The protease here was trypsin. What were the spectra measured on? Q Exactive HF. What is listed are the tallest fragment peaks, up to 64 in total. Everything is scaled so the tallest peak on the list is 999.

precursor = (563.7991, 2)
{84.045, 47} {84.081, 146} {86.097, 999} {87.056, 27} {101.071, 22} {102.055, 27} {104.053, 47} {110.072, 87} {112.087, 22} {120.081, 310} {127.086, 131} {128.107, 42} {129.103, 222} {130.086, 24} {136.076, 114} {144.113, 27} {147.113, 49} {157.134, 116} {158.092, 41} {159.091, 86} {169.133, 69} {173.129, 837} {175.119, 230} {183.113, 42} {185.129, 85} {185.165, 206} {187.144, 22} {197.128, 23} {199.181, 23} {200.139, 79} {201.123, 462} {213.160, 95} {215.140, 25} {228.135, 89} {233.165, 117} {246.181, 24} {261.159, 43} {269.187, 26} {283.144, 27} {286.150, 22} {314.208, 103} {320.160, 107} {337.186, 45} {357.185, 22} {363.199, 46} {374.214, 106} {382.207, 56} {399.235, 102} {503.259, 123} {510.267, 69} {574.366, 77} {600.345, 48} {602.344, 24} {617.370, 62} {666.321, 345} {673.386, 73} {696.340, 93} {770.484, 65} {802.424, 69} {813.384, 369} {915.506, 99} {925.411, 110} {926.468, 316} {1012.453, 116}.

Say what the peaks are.
y1 +R = 175.119, y3 +AQ = 374.214, y4 +E = 503.259, y5 +Y = 666.321, y6 +F = 813.384, y7 +L = 926.468, b2 +SI = 201.123, b3 +L = 314.208, y1-NH3 = 158.092, y2-NH3 = 286.150, y3-NH3 = 357.185, b2-H2O = 183.113, a2 = 173.129, int. LF-CO = 233.165, int. LF = 261.159, imm(E-H2O) = 84.045, imm(L/I) = 86.097, imm(Q) = 101.071, imm(E) = 102.055, imm(R-NH3) = 112.087, imm(F) = 120.081, imm(Y) = 136.076

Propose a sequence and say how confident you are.
SILFYEAQR 0.99
Probable co-eluting peptide: LSGGDWFTSR, charge 2, m/z 563.27; its peaks: y3 = 363.199, y4 = 510.267, y8 = 925.411, y9 = 1012.453